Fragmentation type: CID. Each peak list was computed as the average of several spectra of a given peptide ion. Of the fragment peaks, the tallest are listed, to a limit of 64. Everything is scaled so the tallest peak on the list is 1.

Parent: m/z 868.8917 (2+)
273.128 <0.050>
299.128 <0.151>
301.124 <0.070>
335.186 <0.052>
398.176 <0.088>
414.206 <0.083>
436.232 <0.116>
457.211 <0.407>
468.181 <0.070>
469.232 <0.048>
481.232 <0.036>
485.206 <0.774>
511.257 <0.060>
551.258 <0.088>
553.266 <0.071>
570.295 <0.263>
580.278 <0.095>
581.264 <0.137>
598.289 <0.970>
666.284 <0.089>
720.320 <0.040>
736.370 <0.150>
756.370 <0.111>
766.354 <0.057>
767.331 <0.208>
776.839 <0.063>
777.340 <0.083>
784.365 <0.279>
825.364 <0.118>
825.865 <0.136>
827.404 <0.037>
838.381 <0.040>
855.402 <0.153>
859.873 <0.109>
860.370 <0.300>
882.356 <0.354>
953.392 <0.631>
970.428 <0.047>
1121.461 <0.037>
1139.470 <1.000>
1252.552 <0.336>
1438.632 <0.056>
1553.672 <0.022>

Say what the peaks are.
{"335.19": "y3+ +STK", "436.23": "y4+ +T", "551.26": "y5+ +D", "666.28": "y6+ +D", "767.33": "y7+ +T", "882.36": "y8+ +D", "953.39": "y9+ +A", "1139.47": "y10+ +W", "1252.55": "y11+ +I", "1438.63": "y12+ +W", "776.84": "y13++ +N", "825.36": "y14++ +P", "299.13": "b3+ +SPN", "485.21": "b4+ +W", "598.29": "b5+ +I", "784.37": "b6+ +W", "855.40": "b7+ +A", "970.43": "b8+ +D", "1121.46": "y10-H2O+", "468.18": "b4-NH3+", "580.28": "b5-H2O+", "581.26": "b5-NH3+", "766.35": "b6-H2O+", "838.38": "b7-NH3+", "457.21": "a4+", "570.30": "a5+", "756.37": "a6+", "827.40": "a7+", "859.87": "prec-H2O++", "860.37": "prec-NH3++", "273.13": "internal-NW-CO", "301.12": "internal-NW", "398.18": "internal-PNW", "414.21": "internal-NWI", "511.26": "internal-PNWI", "777.34": "y13++ 13C", "825.87": "y14++ 13C"}

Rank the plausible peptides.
{"SPNWIWADTDDTSTK": "confident"}

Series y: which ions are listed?
y3, y4, y5, y6, y7, y8, y9, y10, y11, y12, y13 and y14.

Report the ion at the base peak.
The peak at m/z 1139.470 belongs to y10+, i.e. the last 10 residues (WADTDDTSTK), charge 1+.

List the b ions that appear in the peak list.
b3, b4, b5, b6, b7 and b8.